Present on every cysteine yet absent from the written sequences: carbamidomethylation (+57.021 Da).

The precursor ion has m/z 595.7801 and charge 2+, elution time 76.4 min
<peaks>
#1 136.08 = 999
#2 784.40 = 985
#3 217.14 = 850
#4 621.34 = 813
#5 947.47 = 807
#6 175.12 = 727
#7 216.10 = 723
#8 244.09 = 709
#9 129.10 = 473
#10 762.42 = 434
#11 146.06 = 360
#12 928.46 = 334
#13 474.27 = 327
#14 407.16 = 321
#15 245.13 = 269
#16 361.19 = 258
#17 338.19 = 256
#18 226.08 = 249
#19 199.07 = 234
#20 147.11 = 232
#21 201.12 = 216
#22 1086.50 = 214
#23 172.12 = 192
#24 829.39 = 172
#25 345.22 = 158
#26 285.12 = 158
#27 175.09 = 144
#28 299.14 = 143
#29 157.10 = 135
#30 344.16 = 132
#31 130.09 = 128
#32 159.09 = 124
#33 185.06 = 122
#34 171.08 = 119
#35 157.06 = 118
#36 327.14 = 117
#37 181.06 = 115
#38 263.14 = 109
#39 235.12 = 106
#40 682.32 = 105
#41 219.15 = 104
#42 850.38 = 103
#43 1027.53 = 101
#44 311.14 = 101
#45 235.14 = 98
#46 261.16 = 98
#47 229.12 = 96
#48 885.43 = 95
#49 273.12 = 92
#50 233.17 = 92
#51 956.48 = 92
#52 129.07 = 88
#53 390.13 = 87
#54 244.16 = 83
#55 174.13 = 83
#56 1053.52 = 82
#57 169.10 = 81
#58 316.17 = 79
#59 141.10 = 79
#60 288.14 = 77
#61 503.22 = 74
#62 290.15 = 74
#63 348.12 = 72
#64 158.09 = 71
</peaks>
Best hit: NEYYFIADR
Posterior probability: 99%
Lower-ranked matches: none found
PTMs: none
Elemental formula: C55H75N13O17
Precursor mass error: +4.4 ppm
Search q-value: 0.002
Marked peaks: 136.08 -> imm Y | 784.40 -> y6 | 621.34 -> y5 | 947.47 -> y7 | 175.12 -> y1 | 216.10 -> a2 | 244.09 -> b2 | 474.27 -> y4 | 407.16 -> b3 | 361.19 -> y3 | 226.08 -> b2-18 | 299.14 -> internal YY-28 | 344.16 -> y3-17 | 327.14 -> internal YY | 311.14 -> internal YF | 261.16 -> internal FI | 273.12 -> y2-17 | 233.17 -> internal FI-28 | 390.13 -> b3-17 | 290.15 -> y2 | 158.09 -> y1-17

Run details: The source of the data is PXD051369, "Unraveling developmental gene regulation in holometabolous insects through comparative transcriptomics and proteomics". In terms of species, the sample is from Bombyx mori. Experimental condition: material: whole animal; time: egg, freshly laid (white); stage: egg. Protein cleavage by trypsin. Instrument and fragmentation method: Orbitrap Exploris 480, HCD.